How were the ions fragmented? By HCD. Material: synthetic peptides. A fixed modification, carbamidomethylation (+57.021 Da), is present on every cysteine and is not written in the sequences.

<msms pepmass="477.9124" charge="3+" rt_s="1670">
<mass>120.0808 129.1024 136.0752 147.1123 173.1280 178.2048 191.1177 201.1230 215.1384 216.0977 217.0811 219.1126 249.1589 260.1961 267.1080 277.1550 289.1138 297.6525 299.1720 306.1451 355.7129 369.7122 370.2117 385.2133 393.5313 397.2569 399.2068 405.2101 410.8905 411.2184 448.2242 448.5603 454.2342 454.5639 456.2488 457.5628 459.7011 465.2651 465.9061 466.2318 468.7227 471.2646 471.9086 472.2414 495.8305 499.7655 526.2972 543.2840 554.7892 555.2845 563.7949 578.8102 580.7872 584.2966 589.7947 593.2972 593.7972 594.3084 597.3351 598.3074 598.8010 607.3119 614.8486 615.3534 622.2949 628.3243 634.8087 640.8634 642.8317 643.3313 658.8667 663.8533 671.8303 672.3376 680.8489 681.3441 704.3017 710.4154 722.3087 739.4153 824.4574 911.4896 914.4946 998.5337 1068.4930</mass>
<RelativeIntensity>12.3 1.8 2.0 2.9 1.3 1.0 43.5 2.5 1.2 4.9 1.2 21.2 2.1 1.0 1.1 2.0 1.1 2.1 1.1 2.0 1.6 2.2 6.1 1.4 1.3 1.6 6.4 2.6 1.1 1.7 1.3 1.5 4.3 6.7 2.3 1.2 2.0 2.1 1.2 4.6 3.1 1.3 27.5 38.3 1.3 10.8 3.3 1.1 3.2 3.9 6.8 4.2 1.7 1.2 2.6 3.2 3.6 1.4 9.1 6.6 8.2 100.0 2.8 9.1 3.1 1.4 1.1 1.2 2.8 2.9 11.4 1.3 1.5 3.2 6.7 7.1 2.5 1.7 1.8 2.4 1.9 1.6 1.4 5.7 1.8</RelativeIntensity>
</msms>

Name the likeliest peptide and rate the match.
AFSQSSNLAEHLK, 99%

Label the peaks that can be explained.
607.3119 is y11^2, 191.1177 is a2, 472.2414 is precursor-NH3^3, 471.9086 is precursor-H2O^3, 219.1126 is b2, 120.0808 is F immonium, 499.7655 is y9^2, 597.3351 is y5, 598.8010 is y11-NH3^2, 563.7949 is y10^2, 680.8489 is y12^2, 598.3074 is y11-H2O^2, 998.5337 is y9, 216.0977 is internal-SQ, 454.2342 is y12^3, 555.2845 is y10-NH3^2, 526.2972 is y4, 672.3376 is y12-NH3^2, 554.7892 is y10-H2O^2, 147.1123 is y1, 405.2101 is y11^3, 704.3017 is b7-H2O, 456.2488 is y8^2, 306.1451 is b3, 824.4574 is y7, 722.3087 is b7, 129.1024 is y1-H2O, 710.4154 is y6, 397.2569 is y3, 911.4896 is y8, 355.7129 is y6^2, 267.1080 is internal-EH, 289.1138 is internal-SSN, 299.1720 is y5^2, 260.1961 is y2